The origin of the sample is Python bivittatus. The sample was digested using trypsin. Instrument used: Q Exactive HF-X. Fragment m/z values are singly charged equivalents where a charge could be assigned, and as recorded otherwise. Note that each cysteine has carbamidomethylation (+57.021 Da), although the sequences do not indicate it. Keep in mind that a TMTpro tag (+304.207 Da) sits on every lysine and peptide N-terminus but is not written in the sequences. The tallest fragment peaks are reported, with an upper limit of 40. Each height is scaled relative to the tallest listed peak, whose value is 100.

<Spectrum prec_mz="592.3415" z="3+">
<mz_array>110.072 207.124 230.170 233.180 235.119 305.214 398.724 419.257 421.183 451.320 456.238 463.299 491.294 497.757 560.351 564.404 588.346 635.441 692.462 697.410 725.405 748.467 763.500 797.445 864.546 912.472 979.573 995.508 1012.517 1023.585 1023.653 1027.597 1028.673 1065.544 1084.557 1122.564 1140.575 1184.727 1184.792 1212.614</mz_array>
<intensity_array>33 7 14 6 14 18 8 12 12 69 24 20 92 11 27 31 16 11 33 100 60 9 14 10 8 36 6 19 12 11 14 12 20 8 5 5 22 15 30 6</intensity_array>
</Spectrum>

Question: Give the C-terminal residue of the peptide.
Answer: Lysine, i.e. K.

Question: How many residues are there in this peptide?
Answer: The peptide is 11 residues long.

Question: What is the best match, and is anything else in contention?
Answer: WPHADTAGAIK (0.99)

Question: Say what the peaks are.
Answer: y1 451.320; y2 564.404; y3 635.441; y4 692.462; y5 763.500; y6 864.546; y7 979.573; b1 491.294; b2 588.346; b3 725.405; b4++ 398.724; b5++ 456.238; b6 1012.517; b8 1140.575; b6-H2O++ 497.757; b7-H2O 1065.544; b8-H2O 1122.564; a1 463.299; a2 560.351; a3 697.410; internal PH-CO 207.124; internal PH 235.119; internal PHAD 421.183; imm H 110.072; cleaved tag 305.214